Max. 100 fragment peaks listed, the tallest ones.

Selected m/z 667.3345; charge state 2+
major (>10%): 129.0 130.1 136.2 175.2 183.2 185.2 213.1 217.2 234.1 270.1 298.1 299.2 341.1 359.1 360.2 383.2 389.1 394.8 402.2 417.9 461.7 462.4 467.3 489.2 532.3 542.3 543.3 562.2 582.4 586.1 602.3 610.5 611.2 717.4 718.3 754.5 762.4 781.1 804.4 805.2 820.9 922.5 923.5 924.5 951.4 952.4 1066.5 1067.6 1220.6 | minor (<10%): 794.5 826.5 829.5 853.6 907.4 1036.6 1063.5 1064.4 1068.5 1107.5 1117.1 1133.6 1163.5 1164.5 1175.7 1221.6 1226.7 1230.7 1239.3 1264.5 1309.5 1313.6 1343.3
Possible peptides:
  LGPDFSDLSPASK [confident]
Modified residues: none | Chemical formula: C59H92N14O21 | Calculated mass: 1332.6561 Da | Precursor mass error: -1.3 ppm | Intensity explained: 44% | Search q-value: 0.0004 | Observed mass: 1332.654 Da
Peak labels: 129.0: y1-18; 234.1: y2; 359.1: y7^2; 383.2: b4; 402.2: y4; 489.2: y5; 582.4: y11^2; 602.3: y6; 611.2: y12^2; 717.4: y7; 804.4: y8; 805.2: y8 isotope; 951.4: y9; 952.4: y9 isotope; 1066.5: y10; 1067.6: y10 isotope; 1163.5: y11; 1164.5: y11 isotope; 1220.6: y12; 1221.6: y12 isotope

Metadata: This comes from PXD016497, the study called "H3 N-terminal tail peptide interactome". Species sampled: Xenopus laevis. The sample: material: egg extract; extract: biotinylated H3.3 N-terminal tail peptide pull-down, streptavidin beads. Protein cleavage by trypsin. Instrument: Orbitrap Fusion (fragmentation by HCD). The fragment scans are low resolution (about ±0.5 m/z).